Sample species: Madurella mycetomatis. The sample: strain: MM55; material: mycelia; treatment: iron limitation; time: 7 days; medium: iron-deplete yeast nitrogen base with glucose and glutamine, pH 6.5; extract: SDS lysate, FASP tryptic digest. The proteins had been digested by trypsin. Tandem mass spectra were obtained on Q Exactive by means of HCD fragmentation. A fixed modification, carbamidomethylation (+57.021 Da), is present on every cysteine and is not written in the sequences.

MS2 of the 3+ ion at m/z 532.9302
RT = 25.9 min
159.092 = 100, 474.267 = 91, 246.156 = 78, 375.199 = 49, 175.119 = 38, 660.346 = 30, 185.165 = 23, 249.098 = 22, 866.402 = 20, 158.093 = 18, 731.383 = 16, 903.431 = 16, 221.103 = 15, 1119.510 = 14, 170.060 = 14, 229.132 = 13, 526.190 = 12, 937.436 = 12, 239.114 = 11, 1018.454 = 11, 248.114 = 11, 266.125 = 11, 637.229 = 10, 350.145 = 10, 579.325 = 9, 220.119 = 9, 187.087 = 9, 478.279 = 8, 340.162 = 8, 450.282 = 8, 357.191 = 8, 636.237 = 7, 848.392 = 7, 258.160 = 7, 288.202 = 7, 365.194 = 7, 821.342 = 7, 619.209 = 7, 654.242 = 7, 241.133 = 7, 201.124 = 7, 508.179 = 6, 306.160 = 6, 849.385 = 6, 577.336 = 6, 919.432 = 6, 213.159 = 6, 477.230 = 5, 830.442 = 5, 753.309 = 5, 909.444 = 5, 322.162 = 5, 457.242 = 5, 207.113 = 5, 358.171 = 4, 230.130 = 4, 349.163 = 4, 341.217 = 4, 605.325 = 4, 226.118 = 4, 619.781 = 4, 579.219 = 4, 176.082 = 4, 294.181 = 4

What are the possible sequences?
IVQHTN[Deamidated]GDAWVEAR
Estimated confidence: 0.99

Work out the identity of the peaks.
175.119 -> y1 | 246.156 -> y2 | 375.199 -> y3 | 474.267 -> y4 | 660.346 -> y5 | 731.383 -> y6 | 903.431 -> y8 | 1018.454 -> y9 | 1119.510 -> y10 | 213.159 -> b2 | 341.217 -> b3 | 478.279 -> b4 | 579.325 -> b5 | 866.402 -> b8 | 937.436 -> b9 | 158.093 -> y1-NH3 | 229.132 -> y2-NH3 | 357.191 -> y3-H2O | 358.171 -> y3-NH3 | 457.242 -> y4-NH3 | 322.162 -> y5-NH3++ | 619.781 -> y11-H2O++ | 848.392 -> b8-H2O | 919.432 -> b9-H2O | 185.165 -> a2 | 450.282 -> a4 | 909.444 -> a9 | 221.103 -> int. HT-H2O | 239.114 -> int. HT | 266.125 -> int. QH | 365.194 -> int. VQH | 159.092 -> imm W

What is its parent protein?
Iron-sulfur cluster biogenesis chaperone, mitochondrial (MMYC01_204400, A0A175WA11), residues 135 to 148.

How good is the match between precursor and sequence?
That is an error of -0.3 ppm, since the calculated m/z is 532.9303.

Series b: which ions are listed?
b2, b3, b4, b5, b8 and b9.